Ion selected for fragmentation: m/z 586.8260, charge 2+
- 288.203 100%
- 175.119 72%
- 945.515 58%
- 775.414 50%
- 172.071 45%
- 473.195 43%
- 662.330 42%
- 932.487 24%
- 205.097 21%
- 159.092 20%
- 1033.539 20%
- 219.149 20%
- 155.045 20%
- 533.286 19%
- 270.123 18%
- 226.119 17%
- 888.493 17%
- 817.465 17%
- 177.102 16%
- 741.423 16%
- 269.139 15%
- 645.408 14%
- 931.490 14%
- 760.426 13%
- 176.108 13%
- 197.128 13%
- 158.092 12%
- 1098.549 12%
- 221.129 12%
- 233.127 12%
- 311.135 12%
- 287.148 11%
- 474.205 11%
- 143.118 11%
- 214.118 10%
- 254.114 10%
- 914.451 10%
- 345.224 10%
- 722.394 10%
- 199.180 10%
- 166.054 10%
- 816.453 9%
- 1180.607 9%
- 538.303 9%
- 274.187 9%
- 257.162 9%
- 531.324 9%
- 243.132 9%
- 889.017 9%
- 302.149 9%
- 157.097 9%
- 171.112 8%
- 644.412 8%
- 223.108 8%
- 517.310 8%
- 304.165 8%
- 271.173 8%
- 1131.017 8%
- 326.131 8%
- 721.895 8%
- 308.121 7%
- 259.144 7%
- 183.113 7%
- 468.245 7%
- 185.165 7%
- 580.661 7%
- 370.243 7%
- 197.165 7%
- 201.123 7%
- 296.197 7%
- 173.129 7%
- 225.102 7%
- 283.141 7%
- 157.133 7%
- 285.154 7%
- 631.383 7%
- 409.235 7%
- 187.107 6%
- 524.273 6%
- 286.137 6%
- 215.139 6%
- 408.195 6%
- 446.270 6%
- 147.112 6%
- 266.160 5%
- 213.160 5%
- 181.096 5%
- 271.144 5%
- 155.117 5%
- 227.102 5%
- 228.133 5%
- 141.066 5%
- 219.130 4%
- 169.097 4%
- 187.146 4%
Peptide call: AGVGLLEQMVR (firm)
PTMs: none
Molecular formula: C50H89N15O15S
Calculated mass: 1171.6383 Da
Precursor mass error: -0.8 ppm
Share of listed intensity explained: 24%
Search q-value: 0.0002
Observed mass: 1171.637 Da
Order taken from the database: A1-V3, Q8-M9
Annotation: [(158.092, "y1-NH3"), (175.119, "y1"), (214.118, "internal GVG"), (228.133, "b3"), (257.162, "y2-NH3"), (274.187, "y2"), (285.154, "b4"), (533.286, "y4"), (662.330, "y5"), (775.414, "y6"), (888.493, "y7"), (945.515, "y8")]

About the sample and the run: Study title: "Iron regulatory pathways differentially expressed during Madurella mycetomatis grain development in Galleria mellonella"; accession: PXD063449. The sample was prepared from Madurella mycetomatis. Recorded for this sample: strain: MM55; material: mycelia; treatment: iron limitation; time: 7 days; medium: iron-deplete yeast nitrogen base with glucose and glutamine, pH 6.5; extract: SDS lysate, FASP tryptic digest. Digested with trypsin. Instrument and fragmentation method: Q Exactive, HCD.